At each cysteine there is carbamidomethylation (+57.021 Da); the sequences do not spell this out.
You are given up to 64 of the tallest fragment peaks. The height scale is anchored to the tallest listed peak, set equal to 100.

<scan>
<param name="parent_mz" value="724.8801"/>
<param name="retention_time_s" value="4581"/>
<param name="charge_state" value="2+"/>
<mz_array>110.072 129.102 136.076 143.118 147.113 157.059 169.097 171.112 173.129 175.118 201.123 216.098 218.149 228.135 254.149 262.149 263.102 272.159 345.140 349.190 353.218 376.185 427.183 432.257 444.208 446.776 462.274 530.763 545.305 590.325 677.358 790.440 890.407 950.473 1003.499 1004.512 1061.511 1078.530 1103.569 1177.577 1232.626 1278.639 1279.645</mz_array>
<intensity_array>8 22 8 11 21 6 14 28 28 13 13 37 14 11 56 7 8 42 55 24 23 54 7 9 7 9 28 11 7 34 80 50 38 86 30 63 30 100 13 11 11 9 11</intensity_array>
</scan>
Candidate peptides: {"VATVQCLSGTGSLR": 0.99}
Mods: only the fixed ones | Molecular formula: C59H105N19O21S | Precursor error: +0.2 ppm | Explained intensity: 56% | Bonds covered: 9 of 13 | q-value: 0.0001 | Neutral mass: 1447.746 Da
Explained peaks: 175.118: y1, 432.257: y4, 590.325: y6, 677.358: y7, 790.440: y8, 950.473: y9, 1078.530: y10, 1278.639: y12, 171.112: b2, 272.159: b3, 1061.511: y10-17, 530.763: y10-18^2, 254.149: b3-18, 353.218: b4-18, 143.118: a2, 173.129: internal TV-28, 201.123: internal TV, 228.135: internal VQ, 1279.645: y12 M+1
Probable co-eluting peptide: TNEVLSEEIQER/2 at m/z 723.86, with 216.098: b2, 345.140: b3, 444.208: b4, 545.305: y4, 1003.499: y8

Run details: enzyme=trypsin. The instrument was Q Exactive.